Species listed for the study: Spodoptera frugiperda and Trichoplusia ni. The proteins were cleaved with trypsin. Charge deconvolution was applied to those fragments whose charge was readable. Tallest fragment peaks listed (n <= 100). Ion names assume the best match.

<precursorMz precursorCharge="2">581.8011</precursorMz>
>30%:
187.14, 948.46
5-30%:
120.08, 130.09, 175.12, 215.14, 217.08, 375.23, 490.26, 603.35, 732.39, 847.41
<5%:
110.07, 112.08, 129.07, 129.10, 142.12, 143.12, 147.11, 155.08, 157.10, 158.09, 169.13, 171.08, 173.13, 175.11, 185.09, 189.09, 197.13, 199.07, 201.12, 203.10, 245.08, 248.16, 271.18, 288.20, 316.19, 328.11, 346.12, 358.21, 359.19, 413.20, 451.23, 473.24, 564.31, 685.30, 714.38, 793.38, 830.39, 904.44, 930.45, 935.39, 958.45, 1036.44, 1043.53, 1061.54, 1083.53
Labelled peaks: [(158.09, "y1-NH3"), (173.13, "internal-SL-CO"), (175.12, "y1"), (187.14, "a2"), (189.09, "internal-TD-CO"), (197.13, "b2-H2O"), (199.07, "internal-TD-H2O"), (201.12, "internal-SL"), (215.14, "b2"), (217.08, "internal-TD"), (245.08, "internal-DE"), (271.18, "y2-NH3"), (288.20, "y2"), (316.19, "b3"), (328.11, "internal-TDE-H2O"), (346.12, "internal-TDE"), (358.21, "y3-NH3"), (375.23, "y3"), (413.20, "b4-H2O"), (490.26, "y4"), (603.35, "y5"), (714.38, "y6-H2O"), (732.39, "y6"), (830.39, "y7-NH3"), (847.41, "y7"), (930.45, "y8-H2O"), (948.46, "y8"), (1043.53, "y9-H2O"), (1061.54, "y9")]
Best match: TLTDELDSLR [very high]
PTMs: none | Monoisotopic mass: 1161.5877 Da | Precursor mass error: -0.1 ppm | Explained intensity: 83% | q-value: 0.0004